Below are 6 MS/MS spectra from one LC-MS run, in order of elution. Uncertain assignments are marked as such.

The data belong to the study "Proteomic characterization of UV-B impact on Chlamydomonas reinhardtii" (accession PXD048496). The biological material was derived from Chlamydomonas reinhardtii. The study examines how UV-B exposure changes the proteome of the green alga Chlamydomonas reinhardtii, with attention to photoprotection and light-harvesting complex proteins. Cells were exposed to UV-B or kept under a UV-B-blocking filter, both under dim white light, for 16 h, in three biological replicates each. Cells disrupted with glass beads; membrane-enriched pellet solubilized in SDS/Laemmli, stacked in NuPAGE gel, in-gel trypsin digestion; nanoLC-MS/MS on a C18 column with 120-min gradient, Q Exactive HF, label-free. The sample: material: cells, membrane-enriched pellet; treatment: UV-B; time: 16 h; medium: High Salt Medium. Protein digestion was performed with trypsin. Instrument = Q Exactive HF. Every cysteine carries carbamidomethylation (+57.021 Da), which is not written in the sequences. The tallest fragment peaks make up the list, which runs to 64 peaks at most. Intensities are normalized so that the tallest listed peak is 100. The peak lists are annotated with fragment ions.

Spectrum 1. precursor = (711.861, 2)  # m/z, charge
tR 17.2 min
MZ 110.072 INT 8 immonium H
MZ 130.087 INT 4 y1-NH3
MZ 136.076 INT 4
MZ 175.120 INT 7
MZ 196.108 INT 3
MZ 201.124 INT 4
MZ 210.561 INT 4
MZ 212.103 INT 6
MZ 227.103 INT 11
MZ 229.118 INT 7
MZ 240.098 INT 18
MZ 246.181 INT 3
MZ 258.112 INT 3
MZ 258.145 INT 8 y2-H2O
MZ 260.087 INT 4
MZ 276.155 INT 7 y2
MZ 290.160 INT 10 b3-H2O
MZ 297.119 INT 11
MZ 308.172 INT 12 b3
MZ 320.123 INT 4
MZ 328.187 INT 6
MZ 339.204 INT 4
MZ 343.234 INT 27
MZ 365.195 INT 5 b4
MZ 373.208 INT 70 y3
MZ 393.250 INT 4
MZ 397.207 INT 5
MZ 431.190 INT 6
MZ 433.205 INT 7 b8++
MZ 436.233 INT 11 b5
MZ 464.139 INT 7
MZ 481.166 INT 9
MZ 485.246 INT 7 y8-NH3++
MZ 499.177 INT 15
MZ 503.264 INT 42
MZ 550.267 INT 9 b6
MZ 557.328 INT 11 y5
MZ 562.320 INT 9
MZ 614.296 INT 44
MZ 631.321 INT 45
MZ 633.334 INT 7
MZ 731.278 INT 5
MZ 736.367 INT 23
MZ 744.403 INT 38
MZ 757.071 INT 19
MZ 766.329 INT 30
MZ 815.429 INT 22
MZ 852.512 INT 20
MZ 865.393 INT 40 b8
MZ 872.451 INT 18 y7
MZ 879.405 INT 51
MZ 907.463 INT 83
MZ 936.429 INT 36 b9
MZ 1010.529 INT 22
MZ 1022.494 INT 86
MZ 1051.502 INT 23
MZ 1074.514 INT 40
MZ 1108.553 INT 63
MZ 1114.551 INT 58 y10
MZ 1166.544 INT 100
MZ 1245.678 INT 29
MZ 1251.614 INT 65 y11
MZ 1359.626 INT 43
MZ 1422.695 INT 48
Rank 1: AVHGANWEALPEK selected as M+1 [0.99]

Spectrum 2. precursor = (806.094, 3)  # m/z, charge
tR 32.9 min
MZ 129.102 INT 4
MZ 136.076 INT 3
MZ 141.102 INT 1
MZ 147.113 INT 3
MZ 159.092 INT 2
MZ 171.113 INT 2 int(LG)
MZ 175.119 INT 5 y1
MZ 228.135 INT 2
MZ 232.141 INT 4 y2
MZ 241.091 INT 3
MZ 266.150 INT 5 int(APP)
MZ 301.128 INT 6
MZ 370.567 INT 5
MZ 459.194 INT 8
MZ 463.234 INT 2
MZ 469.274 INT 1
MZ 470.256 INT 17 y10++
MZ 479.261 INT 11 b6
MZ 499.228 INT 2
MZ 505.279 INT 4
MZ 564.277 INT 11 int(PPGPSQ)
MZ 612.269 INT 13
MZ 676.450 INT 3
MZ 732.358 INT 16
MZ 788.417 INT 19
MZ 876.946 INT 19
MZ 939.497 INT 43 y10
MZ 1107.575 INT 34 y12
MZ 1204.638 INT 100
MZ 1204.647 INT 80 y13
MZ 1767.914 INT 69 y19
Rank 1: GAPPGVPAPPGPSQPPAPGTQLGPGGR selected as M+2 [0.90]

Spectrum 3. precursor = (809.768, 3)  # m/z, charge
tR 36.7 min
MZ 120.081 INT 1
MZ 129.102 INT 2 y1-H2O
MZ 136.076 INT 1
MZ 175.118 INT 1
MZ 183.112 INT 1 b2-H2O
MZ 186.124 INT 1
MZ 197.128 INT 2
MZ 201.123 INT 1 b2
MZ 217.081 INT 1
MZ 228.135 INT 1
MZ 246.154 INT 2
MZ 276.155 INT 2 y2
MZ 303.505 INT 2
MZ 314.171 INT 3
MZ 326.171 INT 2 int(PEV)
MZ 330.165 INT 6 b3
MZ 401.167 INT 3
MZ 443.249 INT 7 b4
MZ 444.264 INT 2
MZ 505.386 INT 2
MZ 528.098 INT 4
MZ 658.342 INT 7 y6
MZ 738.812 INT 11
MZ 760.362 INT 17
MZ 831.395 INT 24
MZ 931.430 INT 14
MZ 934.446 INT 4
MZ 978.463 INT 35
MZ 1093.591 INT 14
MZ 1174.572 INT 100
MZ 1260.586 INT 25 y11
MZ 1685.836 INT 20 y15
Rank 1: LSELLGKPVTKVDDCIGPEVEK selected as M+1 [0.90]

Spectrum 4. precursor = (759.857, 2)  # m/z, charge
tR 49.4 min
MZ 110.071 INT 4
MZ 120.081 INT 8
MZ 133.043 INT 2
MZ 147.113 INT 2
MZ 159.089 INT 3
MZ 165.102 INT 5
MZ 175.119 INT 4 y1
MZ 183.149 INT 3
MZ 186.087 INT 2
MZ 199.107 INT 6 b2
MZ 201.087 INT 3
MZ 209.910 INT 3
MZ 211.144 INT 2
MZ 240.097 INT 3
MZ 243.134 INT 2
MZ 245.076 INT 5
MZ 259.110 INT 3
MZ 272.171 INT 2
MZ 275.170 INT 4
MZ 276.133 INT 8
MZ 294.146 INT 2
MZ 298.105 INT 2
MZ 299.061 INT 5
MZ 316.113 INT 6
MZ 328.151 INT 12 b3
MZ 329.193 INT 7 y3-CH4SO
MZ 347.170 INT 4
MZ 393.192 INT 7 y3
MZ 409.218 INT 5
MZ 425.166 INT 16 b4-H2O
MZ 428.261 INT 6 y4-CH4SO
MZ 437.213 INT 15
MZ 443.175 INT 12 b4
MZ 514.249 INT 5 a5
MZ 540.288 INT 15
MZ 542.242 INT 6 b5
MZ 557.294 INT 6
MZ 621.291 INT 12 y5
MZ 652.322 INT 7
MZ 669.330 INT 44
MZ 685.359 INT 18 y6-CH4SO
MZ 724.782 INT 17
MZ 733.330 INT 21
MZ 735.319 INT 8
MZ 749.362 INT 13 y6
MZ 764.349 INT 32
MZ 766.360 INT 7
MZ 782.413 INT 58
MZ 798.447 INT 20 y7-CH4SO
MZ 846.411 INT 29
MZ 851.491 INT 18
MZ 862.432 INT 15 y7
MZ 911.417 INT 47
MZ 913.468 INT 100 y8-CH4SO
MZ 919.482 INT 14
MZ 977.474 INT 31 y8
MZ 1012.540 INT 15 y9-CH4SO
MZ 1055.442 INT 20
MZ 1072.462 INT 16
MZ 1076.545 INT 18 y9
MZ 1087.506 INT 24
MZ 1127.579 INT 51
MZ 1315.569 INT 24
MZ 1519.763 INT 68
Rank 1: [+27.9949]-VAEDVDLQEVAM[+15.9949]R [0.85]

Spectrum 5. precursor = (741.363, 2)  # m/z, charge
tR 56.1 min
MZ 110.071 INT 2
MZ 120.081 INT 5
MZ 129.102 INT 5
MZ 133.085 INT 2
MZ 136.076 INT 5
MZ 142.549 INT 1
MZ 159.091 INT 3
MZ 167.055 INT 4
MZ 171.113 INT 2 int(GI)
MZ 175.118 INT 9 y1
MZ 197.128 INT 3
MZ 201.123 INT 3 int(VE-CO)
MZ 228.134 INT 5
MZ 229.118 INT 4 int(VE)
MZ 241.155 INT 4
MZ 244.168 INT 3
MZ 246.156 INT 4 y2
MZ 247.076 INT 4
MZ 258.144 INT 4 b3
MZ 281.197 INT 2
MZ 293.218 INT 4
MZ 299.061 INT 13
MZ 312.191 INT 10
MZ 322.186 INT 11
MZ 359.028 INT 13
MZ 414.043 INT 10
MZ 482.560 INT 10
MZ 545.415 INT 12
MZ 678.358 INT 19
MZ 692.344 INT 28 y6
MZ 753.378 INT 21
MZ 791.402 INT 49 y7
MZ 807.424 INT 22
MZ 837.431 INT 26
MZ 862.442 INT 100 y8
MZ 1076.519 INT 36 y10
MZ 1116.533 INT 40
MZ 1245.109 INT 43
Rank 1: SGIM[+15.9949]DVAVSMVEAR selected as M+1 [0.99]

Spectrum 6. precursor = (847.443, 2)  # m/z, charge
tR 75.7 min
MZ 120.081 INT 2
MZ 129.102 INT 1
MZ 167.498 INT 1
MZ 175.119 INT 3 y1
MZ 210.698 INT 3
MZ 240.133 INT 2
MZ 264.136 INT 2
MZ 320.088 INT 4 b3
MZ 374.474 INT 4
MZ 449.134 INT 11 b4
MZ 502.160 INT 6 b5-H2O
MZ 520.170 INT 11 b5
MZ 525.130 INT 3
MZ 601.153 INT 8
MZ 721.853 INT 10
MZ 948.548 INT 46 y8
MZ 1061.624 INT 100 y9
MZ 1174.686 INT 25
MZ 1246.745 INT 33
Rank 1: [+27.9949]-SM[+15.9949]GEALITPTVIYVR [0.40]